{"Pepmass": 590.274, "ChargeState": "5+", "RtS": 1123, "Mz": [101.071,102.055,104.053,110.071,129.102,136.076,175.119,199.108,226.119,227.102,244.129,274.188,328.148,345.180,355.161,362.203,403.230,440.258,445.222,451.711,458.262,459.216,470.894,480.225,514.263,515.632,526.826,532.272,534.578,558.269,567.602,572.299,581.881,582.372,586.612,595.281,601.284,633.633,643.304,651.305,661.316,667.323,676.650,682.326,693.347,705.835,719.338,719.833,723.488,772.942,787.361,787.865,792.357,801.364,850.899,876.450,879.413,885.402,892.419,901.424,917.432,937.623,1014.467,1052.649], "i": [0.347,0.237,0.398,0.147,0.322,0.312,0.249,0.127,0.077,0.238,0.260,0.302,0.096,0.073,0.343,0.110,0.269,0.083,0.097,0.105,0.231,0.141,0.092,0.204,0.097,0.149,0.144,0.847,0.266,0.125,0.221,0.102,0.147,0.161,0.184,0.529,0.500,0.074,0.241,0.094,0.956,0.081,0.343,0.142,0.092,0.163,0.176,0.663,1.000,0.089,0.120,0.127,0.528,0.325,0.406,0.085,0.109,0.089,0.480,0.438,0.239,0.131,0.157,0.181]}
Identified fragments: 175.119 y1, 274.188 y2, 403.230 y3, 532.272 y4, 661.316 y5, 792.357 y6, 693.347 b6, 917.432 b8, 651.305 b12++, 719.833 b13++, 480.225 b13+++, 801.364 b14++, 534.578 b14+++, 850.899 b15++, 567.602 b15+++, 901.424 b16++, 601.284 b16+++, 633.633 b17+++, 676.650 b18+++, 719.338 b19+++, 514.263 y4-H2O, 643.304 y5-H2O, 451.711 y7-H2O++, 892.419 b16-H2O++, 129.102 a2, 199.108 internal-TP, 227.102 internal-PE, 328.148 internal-PET, 355.161 internal-PEQ, 101.071 immonium Q, 102.055 immonium E, 104.053 immonium M, 110.071 immonium H, 136.076 immonium Y
Top hit: GVNRHESHPETGHYVTPEQMEEEVR 99%
Modified residues: none | Monoisotopic mass: 2946.3315 Da | Backbone bonds with an ion: 15 of 24 | From protein: beta-galactosidase (Amuc_0824, B2UQC2) | Location: 418-442 | Protein's organism: Akkermansia muciniphila | Precursor neutral mass: 2946.334 Da

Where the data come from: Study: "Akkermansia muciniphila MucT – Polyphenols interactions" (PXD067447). Source species: Akkermansia muciniphila ATCC BAA-835. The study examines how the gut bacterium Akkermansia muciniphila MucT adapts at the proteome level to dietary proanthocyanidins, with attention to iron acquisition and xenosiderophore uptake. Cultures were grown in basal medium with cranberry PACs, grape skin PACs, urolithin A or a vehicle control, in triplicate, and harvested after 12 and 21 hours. The digesting enzyme was trypsin. Instrument used: Orbitrap Exploris 480. Fragmentation used: HCD.